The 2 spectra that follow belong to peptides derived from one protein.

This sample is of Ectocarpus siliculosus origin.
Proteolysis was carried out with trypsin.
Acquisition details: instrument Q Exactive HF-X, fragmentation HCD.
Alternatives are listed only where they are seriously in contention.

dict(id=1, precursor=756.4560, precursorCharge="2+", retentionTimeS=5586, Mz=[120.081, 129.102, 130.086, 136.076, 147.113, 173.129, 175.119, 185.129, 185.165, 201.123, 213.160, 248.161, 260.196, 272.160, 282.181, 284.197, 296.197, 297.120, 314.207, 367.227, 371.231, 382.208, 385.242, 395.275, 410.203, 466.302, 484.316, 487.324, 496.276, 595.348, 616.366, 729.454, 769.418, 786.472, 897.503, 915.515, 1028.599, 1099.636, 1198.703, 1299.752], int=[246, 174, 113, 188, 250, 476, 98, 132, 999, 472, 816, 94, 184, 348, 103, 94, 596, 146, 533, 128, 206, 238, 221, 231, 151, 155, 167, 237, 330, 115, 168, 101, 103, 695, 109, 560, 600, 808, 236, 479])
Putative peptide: IVTVALEGLENILK (prob. 99%)
Matched peaks: 147.113 [y1] | 260.196 [y2] | 487.324 [y4] | 616.366 [y5] | 729.454 [y6] | 786.472 [y7] | 915.515 [y8] | 1028.599 [y9] | 1099.636 [y10] | 1198.703 [y11] | 1299.752 [y12] | 213.160 [b2] | 314.207 [b3] | 484.316 [b5] | 129.102 [y1-H2O] | 130.086 [y1-NH3] | 897.503 [y8-H2O] | 296.197 [b3-H2O] | 466.302 [b5-H2O] | 185.165 [a2] | 173.129 [internal VT-CO] | 185.129 [internal AL] | 201.123 [internal VT] | 272.160 [internal TVA] | 284.197 [internal VAL] | 371.231 [internal VTVA] | 385.242 [internal TVAL]

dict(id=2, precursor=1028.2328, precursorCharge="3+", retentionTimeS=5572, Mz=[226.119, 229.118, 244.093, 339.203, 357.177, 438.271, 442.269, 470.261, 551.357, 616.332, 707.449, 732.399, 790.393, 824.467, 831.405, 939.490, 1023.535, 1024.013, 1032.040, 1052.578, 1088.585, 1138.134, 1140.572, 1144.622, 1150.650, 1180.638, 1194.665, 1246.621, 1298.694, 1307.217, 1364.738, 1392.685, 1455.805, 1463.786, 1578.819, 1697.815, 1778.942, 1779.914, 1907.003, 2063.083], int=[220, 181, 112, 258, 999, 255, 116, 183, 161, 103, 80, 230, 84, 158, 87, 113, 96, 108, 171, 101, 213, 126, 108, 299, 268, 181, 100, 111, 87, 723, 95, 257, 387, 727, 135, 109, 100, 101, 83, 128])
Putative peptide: LDQLPQLVIGVQSLDPSVQLDTTTAFRK (prob. 99%)
Matched peaks: 824.467 [y7] | 939.490 [y8] | 1052.578 [y9] | 1180.638 [y10] | 1463.786 [y13] | 732.399 [y13^2] | 1578.819 [y14] | 1778.942 [y16] | 1907.003 [y17] | 2063.083 [y19] | 1032.040 [y19^2] | 1088.585 [y20^2] | 1138.134 [y21^2] | 1194.665 [y22^2] | 1307.217 [y24^2] | 229.118 [b2] | 357.177 [b3] | 470.261 [b4] | 1023.535 [y19-NH3^2] | 1298.694 [y24-NH3^2] | 442.269 [a4] | 226.119 [internal PQ] | 244.093 [internal DQ] | 339.203 [internal QLP] | 438.271 [internal PQLV] | 551.357 [internal PQLVI]

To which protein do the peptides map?
Importin subunit alpha (Esi_0254_0021, D8LJF5).

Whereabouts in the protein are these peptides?
LDQLPQLVIGVQSLDPSVQLDTTTAFRK (88-115), IVTVALEGLENILK (444-457).

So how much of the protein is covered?
The peptides include 42 of the 556 residues of the protein (8%).